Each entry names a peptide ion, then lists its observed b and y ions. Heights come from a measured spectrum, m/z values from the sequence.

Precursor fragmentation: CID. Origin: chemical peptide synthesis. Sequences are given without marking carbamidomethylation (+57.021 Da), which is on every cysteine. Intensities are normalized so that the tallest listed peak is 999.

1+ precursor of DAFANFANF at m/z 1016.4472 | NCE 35
334.140 (48) b3 | 405.177 (60) b4 | 498.235 (72) y4 | 519.220 (156) b5
612.278 (180) y5 | 666.288 (722) b6 | 683.315 (241) y6 | 737.325 (782) b7
830.383 (421) y7 | 851.368 (999) b8

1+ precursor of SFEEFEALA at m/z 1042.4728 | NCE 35
493.193 (20) b4 | 640.261 (20) b5 | 769.304 (60) b6 | 840.341 (310) b7
953.425 (999) b8

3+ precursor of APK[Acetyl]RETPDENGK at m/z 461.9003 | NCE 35
169.097 (30) b2 | 312.677 (91) b5^2 | 318.177 (151) y3 | 330.153 (666) y6^2
339.203 (61) b3 | 363.201 (726) b6^2 | 380.677 (30) y7^2 | 411.727 (61) b7^2
447.220 (424) y4 | 469.241 (30) b8^2 | 523.249 (151) y9^2 | 533.762 (61) b9^2
562.247 (151) y5 | 608.302 (757) y10^2 | 619.294 (61) b11^2 | 624.346 (61) b5
656.828 (757) y11^2 | 659.299 (999) y6 | 725.394 (272) b6 | 760.347 (61) y7

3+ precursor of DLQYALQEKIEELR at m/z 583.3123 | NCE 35
229.118 (70) b2 | 288.203 (30) y2 | 357.177 (70) b3 | 394.237 (20) y6^2
417.246 (20) y3 | 458.759 (30) y7^2 | 520.240 (40) b4 | 522.788 (90) y8^2
545.282 (60) b9^2 | 546.288 (90) y4 | 591.277 (20) b5 | 601.824 (30) b10^2
614.848 (160) y10^2 | 659.372 (50) y5 | 666.346 (20) b11^2 | 696.380 (999) y11^2
704.361 (40) b6 | 730.867 (20) b12^2 | 760.409 (819) y12^2 | 916.510 (10) y7
1089.557 (20) b9

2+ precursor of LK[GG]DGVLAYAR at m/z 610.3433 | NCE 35
246.156 (70) y2 | 356.229 (170) b2 | 409.219 (190) y3 | 471.256 (190) b3
480.257 (230) y4 | 553.801 (370) y9^2 | 593.341 (470) y5 | 627.346 (130) b5
692.409 (40) y6 | 740.430 (100) b6 | 749.430 (320) y7 | 811.467 (130) b7
864.457 (999) y8 | 974.531 (80) b8 | 1045.568 (40) b9 | 1106.595 (10) y9

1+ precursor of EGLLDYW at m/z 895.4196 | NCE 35
300.155 (21) b3 | 368.160 (106) y2 | 483.187 (42) y3 | 528.266 (191) b5
596.271 (96) y4 | 691.330 (999) b6 | 709.356 (85) y5

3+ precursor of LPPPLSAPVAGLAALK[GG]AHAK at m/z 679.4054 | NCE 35
211.144 (20) b2 | 426.246 (10) y4 | 668.384 (20) y5 | 759.941 (10) y15^2
773.456 (10) b8 | 781.468 (20) y6 | 852.505 (10) y7 | 865.010 (50) y17^2
910.033 (20) b18^2 | 913.536 (999) y18^2 | 945.552 (10) b19^2 | 962.062 (10) y19^2

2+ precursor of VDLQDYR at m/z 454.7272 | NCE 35
175.119 (170) y1 | 215.103 (310) b2 | 328.187 (160) b3 | 338.182 (999) y2
347.680 (400) y5^2 | 405.193 (180) y6^2 | 571.272 (360) b5 | 581.268 (549) y4
694.352 (839) y5 | 734.336 (40) b6 | 809.379 (220) y6